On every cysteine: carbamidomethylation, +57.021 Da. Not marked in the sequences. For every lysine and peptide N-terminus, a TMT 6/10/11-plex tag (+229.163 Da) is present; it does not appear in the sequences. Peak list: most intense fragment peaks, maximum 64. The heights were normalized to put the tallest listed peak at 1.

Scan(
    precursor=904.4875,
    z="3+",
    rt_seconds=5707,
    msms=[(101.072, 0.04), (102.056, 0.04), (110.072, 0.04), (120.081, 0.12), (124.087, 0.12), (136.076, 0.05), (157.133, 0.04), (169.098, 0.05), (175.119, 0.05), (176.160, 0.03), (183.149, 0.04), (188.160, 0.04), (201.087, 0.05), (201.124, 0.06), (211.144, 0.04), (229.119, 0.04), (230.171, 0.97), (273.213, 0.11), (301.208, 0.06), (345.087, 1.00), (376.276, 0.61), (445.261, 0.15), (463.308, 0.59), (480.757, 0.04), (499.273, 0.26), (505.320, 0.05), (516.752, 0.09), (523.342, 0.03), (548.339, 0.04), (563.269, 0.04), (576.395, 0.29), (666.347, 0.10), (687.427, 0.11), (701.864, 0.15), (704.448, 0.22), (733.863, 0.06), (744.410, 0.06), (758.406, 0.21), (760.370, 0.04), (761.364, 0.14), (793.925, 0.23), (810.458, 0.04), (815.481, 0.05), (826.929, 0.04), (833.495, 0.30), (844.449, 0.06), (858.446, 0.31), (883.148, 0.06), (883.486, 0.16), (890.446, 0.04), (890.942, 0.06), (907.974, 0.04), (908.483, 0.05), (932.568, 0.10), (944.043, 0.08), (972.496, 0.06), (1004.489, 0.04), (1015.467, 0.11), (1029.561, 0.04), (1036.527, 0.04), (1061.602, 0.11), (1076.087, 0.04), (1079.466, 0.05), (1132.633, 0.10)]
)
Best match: AM(+15.99)DFDRDVLSALAEVEQLSK (high, 99%)
Modified residues: oxidation on M2
Precursor error: +5.7 ppm
Cleavages seen: 12 of 19
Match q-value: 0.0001
Protein: Laminin subunit beta-1 (Lamb1, P02469)
Location: 1444-1463
Neutral mass: 2710.441 Da
Residues whose order the peaks leave open: M2-D3, F4-D5, R6-A11
Assigned peaks:
376.276 → y1
463.308 → y2
576.395 → y3
704.448 → y4
833.495 → y5
932.568 → y6
1061.602 → y7
1132.633 → y8
944.043 → y15^2
301.208 → b1
563.269 → b3
733.863 → b11^2
890.446 → b14^2
1004.489 → b16^2
687.427 → y4-17
815.481 → y5-18
499.273 → b3-64
761.364 → b5-64
1079.466 → b7-17
273.213 → a1
883.148 → precursor-64^3
101.072 → Q immonium
102.056 → E immonium
120.081 → F immonium
230.171 → intact tag
883.486 → precursor-64^3+i
890.942 → b14^2+i

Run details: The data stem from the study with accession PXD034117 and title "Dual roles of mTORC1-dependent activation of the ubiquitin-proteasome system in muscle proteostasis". Material from Mus musculus was analysed. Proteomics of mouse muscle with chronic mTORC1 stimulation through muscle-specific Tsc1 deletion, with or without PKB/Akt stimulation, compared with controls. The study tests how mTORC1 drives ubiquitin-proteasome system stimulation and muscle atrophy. Recorded for this sample: material: skeletal muscle. The sample was digested using trypsin. The instrument was Q Exactive HF.